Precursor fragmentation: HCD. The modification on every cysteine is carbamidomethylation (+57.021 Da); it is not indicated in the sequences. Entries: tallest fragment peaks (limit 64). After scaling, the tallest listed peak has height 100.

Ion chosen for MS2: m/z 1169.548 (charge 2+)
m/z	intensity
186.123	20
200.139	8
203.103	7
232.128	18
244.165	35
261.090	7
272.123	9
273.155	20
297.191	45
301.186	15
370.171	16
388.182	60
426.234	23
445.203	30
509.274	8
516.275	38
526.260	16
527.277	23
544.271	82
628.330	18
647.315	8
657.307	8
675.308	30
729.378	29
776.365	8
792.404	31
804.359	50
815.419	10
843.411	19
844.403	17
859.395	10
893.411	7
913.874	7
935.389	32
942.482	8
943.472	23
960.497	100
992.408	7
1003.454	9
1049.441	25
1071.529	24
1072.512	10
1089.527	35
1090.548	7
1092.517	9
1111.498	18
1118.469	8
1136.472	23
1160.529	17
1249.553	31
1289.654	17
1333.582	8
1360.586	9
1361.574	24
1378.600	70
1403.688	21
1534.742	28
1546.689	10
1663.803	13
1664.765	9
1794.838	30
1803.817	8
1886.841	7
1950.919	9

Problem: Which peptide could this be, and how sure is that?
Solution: SGKDGVMEMNSIEPAKETTTNV [0.99]

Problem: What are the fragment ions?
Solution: 186.123 int GK | 200.139 int AK | 203.103 int TT | 232.128 y2 | 261.090 int ME | 272.123 int DGV | 273.155 b3 | 297.191 int PAK | 370.171 b4-H2O | 388.182 b4 | 426.234 int EPAK | 445.203 b5 | 516.275 a6 | 526.260 b6-H2O | 527.277 int PAKET | 544.271 b6 | 628.330 int PAKETT | 647.315 a7 | 657.307 b7-H2O | 675.308 b7 | 792.404 y7 | 804.359 b8 | 893.411 b17-H2O++ | 935.389 b9 | 942.482 y9-H2O | 943.472 y9-NH3 | 960.497 y9 | 1003.454 b19++ | 1049.441 b10 | 1071.529 y10-H2O | 1072.512 y10-NH3 | 1089.527 y10 | 1118.469 b11-H2O | 1136.472 b11 | 1160.529 precursor-H2O++ | 1249.553 b12 | 1289.654 y12 | 1360.586 b13-H2O | 1361.574 b13-NH3 | 1378.600 b13 | 1403.688 y13 | 1534.742 y14 | 1546.689 b15 | 1663.803 y15 | 1794.838 y16 | 1803.817 b17 | 1886.841 b18-H2O | 1950.919 y18

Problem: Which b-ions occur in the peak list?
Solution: b3, b4, b5, b6, b7, b8, b9, b10, b11, b12, b13, b15, b17 and b19.